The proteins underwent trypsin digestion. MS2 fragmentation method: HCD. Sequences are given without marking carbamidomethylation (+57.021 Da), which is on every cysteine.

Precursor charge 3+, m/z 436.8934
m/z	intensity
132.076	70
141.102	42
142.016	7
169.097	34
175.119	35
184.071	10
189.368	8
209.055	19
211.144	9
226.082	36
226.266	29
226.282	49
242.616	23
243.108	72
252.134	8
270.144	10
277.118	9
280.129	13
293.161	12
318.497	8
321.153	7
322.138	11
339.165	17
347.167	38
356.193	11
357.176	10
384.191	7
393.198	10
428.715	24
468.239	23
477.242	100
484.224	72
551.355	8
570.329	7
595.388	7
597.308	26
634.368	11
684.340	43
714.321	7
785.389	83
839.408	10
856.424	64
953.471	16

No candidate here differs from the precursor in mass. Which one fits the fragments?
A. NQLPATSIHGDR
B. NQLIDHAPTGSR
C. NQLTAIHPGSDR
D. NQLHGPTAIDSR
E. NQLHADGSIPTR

Candidate A, NQLPATSIHGDR. How many b and y ions does each candidate match? 14 for A, 5 for B, 5 for C, 5 for D and 5 for E.

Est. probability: 0.99
Matched peaks: int(PA-CO) = 141.102 | int(PA) = 169.097 | y(1) = 175.119 | int(LP) = 211.144 | b(2)-NH3 = 226.082 | y(4)^2 = 242.616 | b(2) = 243.108 | int(PAT-H2O) = 252.134 | int(PAT) = 270.144 | y(9)^3 = 318.497 | b(3)-NH3 = 339.165 | y(3) = 347.167 | b(3) = 356.193 | int(PATS) = 357.176 | y(7)-H2O^2 = 384.191 | y(7)^2 = 393.198 | y(8)^2 = 428.715 | y(9)-H2O^2 = 468.239 | y(9)^2 = 477.242 | y(4) = 484.224 | y(5) = 597.308 | y(6) = 684.340 | y(7) = 785.389 | y(8) = 856.424 | y(9) = 953.471